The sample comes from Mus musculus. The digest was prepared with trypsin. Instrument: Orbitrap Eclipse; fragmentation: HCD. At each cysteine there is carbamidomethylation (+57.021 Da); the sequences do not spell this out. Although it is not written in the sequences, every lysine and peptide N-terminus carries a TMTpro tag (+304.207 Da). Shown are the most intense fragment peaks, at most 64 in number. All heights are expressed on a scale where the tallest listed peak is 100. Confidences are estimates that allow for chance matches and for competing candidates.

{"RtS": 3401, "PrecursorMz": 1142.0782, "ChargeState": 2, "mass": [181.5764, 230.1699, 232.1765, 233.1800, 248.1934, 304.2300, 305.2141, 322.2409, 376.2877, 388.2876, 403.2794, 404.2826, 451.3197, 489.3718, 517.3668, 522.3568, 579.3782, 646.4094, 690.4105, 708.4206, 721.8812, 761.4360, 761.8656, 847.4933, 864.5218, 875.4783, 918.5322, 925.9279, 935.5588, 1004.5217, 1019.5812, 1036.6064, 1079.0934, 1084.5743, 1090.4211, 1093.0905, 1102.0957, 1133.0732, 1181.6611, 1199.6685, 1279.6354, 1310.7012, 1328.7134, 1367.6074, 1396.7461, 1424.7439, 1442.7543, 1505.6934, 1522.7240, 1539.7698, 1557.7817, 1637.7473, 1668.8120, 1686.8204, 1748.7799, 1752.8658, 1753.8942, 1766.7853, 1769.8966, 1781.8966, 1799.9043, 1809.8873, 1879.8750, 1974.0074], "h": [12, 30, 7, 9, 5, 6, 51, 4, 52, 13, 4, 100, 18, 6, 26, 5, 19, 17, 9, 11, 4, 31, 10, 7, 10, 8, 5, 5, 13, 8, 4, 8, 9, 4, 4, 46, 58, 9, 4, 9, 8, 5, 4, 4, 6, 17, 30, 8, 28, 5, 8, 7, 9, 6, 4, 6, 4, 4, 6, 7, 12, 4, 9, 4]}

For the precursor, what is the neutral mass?
By the relation M = (m/z − 1.00728) × 2, M is 2282.142 Da.

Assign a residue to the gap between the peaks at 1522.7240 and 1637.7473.
Taking the difference yields 115.0233, in agreement with aspartate (D), residue mass 115.0269.

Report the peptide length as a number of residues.
Number of residues: 14.

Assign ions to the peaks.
[(305.2141, "cleaved tag"), (376.2877, "a1"), (404.2826, "b1"), (451.3197, "y1"), (489.3718, "a2"), (517.3668, "b2"), (522.3568, "y2"), (579.3782, "y3"), (646.4094, "b3"), (690.4105, "y4-H2O"), (708.4206, "y4"), (761.4360, "b4"), (761.8656, "y10++"), (847.4933, "y5-NH3"), (864.5218, "y5"), (875.4783, "b5"), (918.5322, "y6-NH3"), (935.5588, "y6"), (1004.5217, "b6"), (1093.0905, "p-H3PO4++"), (1133.0732, "p-H2O++"), (1181.6611, "y8-H3PO4"), (1279.6354, "y8"), (1310.7012, "y9-H3PO4"), (1424.7439, "y10-H3PO4"), (1505.6934, "y10-NH3"), (1522.7240, "y10"), (1539.7698, "y11-H3PO4"), (1637.7473, "y11"), (1668.8120, "y12-H3PO4"), (1748.7799, "y12-H2O"), (1766.7853, "y12"), (1781.8966, "y13-H3PO4"), (1879.8750, "y13")]

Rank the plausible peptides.
1. VIEDNEYT[+79.9663]AREGAK [0.98]

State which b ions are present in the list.
b1, b2, b3, b4, b5 and b6.

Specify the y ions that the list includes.
y1, y2, y3, y4, y5, y6, y8, y10, y11, y12 and y13.